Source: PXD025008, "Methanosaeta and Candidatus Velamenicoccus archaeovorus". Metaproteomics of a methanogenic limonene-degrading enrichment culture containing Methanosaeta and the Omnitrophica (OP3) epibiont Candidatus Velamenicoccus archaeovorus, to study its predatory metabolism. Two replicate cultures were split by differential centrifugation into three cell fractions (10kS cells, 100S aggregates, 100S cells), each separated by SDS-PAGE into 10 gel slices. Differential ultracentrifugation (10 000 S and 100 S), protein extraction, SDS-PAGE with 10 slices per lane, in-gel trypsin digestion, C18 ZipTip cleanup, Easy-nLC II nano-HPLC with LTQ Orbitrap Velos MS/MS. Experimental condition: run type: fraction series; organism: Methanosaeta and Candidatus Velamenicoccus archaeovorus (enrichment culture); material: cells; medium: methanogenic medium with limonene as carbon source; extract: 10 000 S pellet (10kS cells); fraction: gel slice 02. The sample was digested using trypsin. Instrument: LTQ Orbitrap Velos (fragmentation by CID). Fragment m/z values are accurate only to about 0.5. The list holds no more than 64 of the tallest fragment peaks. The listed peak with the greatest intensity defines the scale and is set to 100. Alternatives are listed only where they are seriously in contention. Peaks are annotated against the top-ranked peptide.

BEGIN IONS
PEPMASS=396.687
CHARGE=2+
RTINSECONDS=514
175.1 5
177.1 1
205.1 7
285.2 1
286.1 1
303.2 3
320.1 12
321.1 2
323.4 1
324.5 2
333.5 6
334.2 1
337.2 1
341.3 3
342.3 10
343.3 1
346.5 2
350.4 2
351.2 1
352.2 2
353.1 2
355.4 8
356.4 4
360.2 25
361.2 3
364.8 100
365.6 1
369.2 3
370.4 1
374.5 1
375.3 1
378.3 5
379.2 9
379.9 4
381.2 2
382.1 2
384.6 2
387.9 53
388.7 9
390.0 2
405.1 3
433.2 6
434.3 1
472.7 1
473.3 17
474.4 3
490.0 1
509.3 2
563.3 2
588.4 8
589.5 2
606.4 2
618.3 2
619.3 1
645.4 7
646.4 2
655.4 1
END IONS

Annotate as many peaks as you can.
| m/z | ion |
|---|---|
| 175.1 | y1 |
| 205.1 | b2 |
| 303.2 | y2 |
| 320.1 | b3 |
| 342.3 | y3-H2O |
| 360.2 | y3 |
| 361.2 | y3 M+1 |
| 387.9 | prec-H2O++ |
| 433.2 | b4 |
| 434.3 | b4 M+1 |
| 473.3 | y4 |
| 474.4 | y4 M+1 |
| 588.4 | y5 |
| 589.5 | y5 M+1 |
| 618.3 | b6 |
| 619.3 | b6 M+1 |
| 645.4 | y6 |
| 646.4 | y6 M+1 |

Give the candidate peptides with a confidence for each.
M(+15.99)GDLGQR 99%